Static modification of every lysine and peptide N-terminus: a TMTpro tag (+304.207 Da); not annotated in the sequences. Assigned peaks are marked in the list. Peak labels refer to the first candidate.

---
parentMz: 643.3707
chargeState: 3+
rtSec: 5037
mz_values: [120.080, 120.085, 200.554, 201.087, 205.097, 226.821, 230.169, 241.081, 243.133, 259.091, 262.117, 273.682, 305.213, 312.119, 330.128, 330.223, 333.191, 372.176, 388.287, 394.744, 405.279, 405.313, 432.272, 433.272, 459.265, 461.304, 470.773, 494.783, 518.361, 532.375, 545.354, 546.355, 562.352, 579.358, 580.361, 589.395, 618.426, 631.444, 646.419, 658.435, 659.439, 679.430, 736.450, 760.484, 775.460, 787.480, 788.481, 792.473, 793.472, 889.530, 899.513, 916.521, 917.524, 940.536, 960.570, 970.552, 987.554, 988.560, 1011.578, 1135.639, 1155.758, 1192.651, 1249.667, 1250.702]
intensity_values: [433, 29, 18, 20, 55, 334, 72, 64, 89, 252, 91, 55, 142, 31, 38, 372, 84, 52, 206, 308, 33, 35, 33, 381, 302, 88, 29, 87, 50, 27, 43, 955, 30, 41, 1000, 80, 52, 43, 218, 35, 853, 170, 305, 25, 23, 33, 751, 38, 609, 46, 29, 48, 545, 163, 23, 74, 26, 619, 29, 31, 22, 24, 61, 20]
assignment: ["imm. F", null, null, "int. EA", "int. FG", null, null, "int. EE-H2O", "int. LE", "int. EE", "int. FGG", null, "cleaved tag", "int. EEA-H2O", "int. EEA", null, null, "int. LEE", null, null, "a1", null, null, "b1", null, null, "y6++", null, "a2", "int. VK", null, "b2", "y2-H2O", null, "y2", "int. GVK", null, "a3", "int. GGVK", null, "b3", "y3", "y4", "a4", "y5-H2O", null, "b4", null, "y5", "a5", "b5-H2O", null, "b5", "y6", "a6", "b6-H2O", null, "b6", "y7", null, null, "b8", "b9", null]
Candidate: QLLEEAFGGVKE, probability 0.99
Modifications: only the fixed ones | Chemical formula: C75[13C]14H144N16[15N]4O26 | Calculated mass: 1927.0912 Da | Precursor mass error: -0.5 ppm | Explained intensity: 78%

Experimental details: The sample was digested using trypsin. Instrument used: Orbitrap Fusion Lumos.